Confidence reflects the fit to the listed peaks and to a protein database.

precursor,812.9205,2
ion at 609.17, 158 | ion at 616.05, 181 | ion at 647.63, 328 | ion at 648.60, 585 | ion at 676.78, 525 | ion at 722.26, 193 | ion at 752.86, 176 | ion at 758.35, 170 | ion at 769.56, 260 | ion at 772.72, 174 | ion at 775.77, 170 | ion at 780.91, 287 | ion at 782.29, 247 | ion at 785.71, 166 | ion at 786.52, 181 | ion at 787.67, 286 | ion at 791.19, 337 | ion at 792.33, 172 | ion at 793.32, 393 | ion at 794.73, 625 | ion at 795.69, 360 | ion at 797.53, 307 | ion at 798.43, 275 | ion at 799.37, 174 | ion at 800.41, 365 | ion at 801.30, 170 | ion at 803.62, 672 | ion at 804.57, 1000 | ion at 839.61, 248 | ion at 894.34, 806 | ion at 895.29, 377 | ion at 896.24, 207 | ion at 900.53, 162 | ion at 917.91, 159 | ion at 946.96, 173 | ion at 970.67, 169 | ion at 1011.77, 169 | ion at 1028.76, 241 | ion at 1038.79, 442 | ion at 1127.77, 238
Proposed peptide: LIEAAVESVHEGWGK (low, 60%); or other (low, 40%)
Precursor neutral mass: 1623.826 Da
Annotated peaks: 803.62 -> parent-H2O++; 1127.77 -> y10

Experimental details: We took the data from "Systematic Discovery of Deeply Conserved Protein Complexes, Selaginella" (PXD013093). In terms of species, the sample is from Selaginella moellendorffii. Recorded for this sample: run type: fraction series; material: green tissue; extract: native protein extract, size exclusion chromatography; fraction: SEC fraction 26. Peptides were generated by digestion with trypsin. Data were collected on Orbitrap Fusion Lumos. Low-resolution MS/MS; allow 0.5 m/z on fragment masses.